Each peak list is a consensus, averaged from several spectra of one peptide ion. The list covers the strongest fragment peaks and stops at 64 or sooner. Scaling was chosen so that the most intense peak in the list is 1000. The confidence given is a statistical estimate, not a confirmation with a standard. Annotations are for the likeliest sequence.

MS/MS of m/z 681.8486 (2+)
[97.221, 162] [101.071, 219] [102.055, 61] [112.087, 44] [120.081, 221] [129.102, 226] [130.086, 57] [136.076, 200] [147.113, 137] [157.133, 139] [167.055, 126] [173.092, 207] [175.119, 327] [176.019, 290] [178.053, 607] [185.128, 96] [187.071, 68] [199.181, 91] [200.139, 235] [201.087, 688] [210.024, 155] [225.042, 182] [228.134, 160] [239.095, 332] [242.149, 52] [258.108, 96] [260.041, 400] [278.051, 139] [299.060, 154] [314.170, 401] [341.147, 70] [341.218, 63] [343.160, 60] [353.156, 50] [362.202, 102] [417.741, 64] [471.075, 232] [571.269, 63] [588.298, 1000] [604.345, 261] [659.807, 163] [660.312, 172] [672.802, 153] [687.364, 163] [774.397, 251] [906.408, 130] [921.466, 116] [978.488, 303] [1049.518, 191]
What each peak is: 102.055 = Imm-E, 120.081 = Imm-F, 129.102 = y1-H2O, 130.086 = y1-NH3, 147.113 = y1, 173.092 = a2, 201.087 = b2, 242.149 = internal LAG, 314.170 = b3, 341.147 = internal PEN, 362.202 = y3, 588.298 = y5, 687.364 = y6, 774.397 = y7, 921.466 = y8, 978.488 = y9, 1049.518 = y10
Interpretation: AELAGFSVPENTK, probability 99%
Mods: none
Molecular formula: C60H95N15O21
Explained intensity: 43%
Backbone bonds with an ion: 9 of 12
Source protein: Bifunctional aldehyde-alcohol dehydrogenase AdhE (adhE, P0A9Q7)
Protein positions: 305-317

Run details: Source species: Escherichia coli. Fragmentation was done with HCD.